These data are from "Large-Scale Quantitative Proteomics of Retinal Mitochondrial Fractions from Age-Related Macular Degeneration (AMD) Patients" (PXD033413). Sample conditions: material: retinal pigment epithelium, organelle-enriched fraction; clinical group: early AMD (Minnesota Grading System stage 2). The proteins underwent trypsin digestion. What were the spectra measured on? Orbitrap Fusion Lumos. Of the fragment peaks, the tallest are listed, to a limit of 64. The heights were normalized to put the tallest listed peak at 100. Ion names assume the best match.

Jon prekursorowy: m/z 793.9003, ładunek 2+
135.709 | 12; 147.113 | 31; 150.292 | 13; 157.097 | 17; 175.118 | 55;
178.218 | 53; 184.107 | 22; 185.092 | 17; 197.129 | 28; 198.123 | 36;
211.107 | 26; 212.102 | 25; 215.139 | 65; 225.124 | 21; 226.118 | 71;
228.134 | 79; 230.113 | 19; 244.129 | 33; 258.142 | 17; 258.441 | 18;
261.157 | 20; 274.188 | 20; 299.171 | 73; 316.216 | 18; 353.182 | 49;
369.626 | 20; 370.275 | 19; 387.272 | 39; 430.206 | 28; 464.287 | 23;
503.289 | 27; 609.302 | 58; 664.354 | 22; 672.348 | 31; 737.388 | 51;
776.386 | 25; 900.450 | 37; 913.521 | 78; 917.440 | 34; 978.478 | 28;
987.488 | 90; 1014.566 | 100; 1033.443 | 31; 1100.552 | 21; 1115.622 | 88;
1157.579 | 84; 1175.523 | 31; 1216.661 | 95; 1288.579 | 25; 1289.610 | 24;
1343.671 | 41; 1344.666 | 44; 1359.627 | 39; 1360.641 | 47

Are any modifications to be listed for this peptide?
No, nothing to report.

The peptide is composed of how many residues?
13 residues.

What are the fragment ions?
175.118 y1 +R; 609.302 y5; 737.388 y6 +K; 900.450 y7 +Y; 987.488 y8 +S; 1100.552 y9 +L; 1157.579 y10 +G; 1343.671 y11 +W; 672.348 y11 2+; 244.129 b2 +DK; 430.206 b3 +W; 226.118 b2-H2O; 258.142 internal-GLS; 1344.666 y11 M+1

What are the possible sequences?
DKWGLSYKPSYSR (prob. 0.99)

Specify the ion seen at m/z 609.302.
The peak at m/z 609.302 is y5: the last 5 residues (PSYSR), charge 1+.

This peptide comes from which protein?
Bridge-like lipid transfer protein family member 1 (BLTP1, Q2LD37), residues 3604 to 3616.

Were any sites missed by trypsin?
1: after K2.

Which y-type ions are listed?
y1, y5, y6, y7, y8, y9, y10 and y11.